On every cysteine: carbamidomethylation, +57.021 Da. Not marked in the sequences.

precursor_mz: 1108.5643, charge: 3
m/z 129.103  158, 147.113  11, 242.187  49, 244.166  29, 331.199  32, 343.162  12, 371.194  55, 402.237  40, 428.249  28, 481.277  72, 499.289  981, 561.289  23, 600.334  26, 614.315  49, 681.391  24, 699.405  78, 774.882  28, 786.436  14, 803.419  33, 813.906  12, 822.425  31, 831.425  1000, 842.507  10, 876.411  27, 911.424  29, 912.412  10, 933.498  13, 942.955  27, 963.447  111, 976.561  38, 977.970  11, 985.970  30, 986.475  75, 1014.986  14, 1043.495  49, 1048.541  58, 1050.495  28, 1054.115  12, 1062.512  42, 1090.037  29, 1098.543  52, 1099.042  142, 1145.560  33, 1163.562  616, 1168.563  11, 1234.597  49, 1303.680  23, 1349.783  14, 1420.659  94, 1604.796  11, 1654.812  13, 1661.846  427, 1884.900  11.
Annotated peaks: 147.113 y1+, 402.237 y4+, 499.289 y5+, 614.315 y6+, 876.411 y8+, 963.447 y9+, 1062.512 y10+, 1163.562 y11+, 1234.597 y12+, 1420.659 y14+, 774.882 y15++, 1145.560 y22++, 933.498 b8+, 129.103 y1-H2O+, 481.277 y5-H2O+
Candidate sequences: {"GKPM(ox)INLYTDKDTGKPKGEATVSFDDPPSAK": "90%"}
Molecular formula: C145H231N37O50S
Theoretical neutral mass: 3322.6391 Da
Precursor mass error: +9.6 ppm
Bonds covered: 13 of 30
Precursor neutral mass: 3322.671 Da
Order not fixed by the main ion series: G1-Y8, D10-P16, G18-E19, F24-D25, P28-A30

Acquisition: Species sampled: Homo sapiens. Peptide fragmentation: HCD.